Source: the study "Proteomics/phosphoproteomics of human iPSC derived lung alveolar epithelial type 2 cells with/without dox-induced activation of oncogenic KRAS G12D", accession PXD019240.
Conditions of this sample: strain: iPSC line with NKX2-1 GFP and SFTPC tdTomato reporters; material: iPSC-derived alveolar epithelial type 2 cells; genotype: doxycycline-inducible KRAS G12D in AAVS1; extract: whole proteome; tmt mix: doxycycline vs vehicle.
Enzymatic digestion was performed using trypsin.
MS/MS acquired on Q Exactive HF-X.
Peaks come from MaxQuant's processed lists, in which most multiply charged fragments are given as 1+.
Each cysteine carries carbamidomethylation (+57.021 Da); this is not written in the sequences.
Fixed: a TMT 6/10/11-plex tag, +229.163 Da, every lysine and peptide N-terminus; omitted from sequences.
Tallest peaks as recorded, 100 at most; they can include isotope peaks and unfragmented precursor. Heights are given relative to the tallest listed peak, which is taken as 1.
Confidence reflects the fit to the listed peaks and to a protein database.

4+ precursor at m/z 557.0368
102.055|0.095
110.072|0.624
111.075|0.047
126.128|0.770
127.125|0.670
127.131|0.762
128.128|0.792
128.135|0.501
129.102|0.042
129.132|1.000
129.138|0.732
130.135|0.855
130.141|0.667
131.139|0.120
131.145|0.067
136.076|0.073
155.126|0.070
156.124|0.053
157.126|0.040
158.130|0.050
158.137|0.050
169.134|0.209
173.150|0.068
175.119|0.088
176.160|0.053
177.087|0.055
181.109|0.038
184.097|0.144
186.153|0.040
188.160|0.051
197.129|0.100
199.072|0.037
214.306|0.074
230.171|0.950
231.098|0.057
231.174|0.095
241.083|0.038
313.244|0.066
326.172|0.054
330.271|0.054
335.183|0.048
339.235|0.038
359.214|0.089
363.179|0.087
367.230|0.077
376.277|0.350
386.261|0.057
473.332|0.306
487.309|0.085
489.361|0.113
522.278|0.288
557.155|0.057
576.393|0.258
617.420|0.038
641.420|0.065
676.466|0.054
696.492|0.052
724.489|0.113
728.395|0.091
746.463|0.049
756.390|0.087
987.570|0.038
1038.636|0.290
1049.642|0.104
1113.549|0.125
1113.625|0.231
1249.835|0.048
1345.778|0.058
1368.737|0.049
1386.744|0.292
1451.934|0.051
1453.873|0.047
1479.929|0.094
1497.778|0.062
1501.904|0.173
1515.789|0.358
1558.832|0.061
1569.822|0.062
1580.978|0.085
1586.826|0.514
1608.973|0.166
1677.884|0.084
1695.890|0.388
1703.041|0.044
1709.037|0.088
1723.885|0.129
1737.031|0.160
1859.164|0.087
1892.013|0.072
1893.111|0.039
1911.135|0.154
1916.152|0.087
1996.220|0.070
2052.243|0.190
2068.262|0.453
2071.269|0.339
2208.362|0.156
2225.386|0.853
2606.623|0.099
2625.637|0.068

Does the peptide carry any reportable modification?
Negative.

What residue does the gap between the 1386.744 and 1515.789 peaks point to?
A difference of 129.045 is observed; it matches glutamate (E), residue mass 129.043.

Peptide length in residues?
Its length is 16 residues.

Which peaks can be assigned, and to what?
177.087 → y2 +SA
359.214 → b1 +E
522.278 → b2 +Y
756.390 → b4 +PH
1386.744 → b8
1515.789 → b9 +E
1586.826 → b10 +A
1723.885 → b11 +H
1368.737 → b8-H2O
1497.778 → b9-H2O
728.395 → a4
1558.832 → a10
1695.890 → a11
326.172 → int PVE
102.055 → imm E
110.072 → imm H
136.076 → imm Y
230.171 → cleaved tag
126.128 → tag reporter
127.125 → tag reporter
127.131 → tag reporter
128.128 → tag reporter
128.135 → tag reporter
129.132 → tag reporter
129.138 → tag reporter
130.135 → tag reporter
130.141 → tag reporter
131.139 → tag reporter
131.145 → tag reporter
111.075 → imm H 13C
231.174 → cleaved tag 13C

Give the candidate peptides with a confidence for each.
EYPHSAKDEAHPVESA, probability 99%

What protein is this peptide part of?
RING finger protein 145 (RNF145, Q96MT1), residues 648 to 663.